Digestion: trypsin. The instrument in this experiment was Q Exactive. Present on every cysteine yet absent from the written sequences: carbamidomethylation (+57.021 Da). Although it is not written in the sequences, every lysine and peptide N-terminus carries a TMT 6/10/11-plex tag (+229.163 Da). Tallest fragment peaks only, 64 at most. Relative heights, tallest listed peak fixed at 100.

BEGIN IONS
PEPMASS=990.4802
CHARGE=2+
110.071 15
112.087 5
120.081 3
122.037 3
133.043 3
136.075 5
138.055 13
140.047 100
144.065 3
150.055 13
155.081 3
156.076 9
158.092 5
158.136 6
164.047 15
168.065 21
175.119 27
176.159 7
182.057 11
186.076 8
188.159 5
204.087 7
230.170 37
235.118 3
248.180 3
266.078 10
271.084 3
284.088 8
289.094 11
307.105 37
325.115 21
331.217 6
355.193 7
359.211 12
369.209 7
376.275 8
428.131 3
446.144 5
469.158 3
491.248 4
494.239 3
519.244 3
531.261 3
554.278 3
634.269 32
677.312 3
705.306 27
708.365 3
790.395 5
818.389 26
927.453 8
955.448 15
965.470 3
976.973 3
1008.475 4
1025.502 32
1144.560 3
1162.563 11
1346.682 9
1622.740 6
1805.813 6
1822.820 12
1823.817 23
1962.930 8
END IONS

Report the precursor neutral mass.
1978.946 Da, found by subtracting 1.00728 from the m/z and multiplying the difference by 2.

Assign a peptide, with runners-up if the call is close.
ECDAIHPGYGFLSER - secure

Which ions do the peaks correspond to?
* 110.071 = imm(H)
* 112.087 = imm(R-NH3)
* 120.081 = imm(F)
* 133.043 = imm(C(cam))
* 136.075 = imm(Y)
* 158.092 = y1-NH3
* 175.119 = y1
* 230.170 = tag ion
* 331.217 = a1
* 359.211 = b1
* 491.248 = a2
* 519.244 = b2
* 634.269 = b3
* 677.312 = a4
* 705.306 = b4
* 708.365 = y6
* 790.395 = a5
* 818.389 = b5
* 927.453 = a6
* 955.448 = b6
* 1008.475 = y9-NH3
* 1025.502 = y9
* 1144.560 = y10-H2O
* 1162.563 = y10
* 1346.682 = y12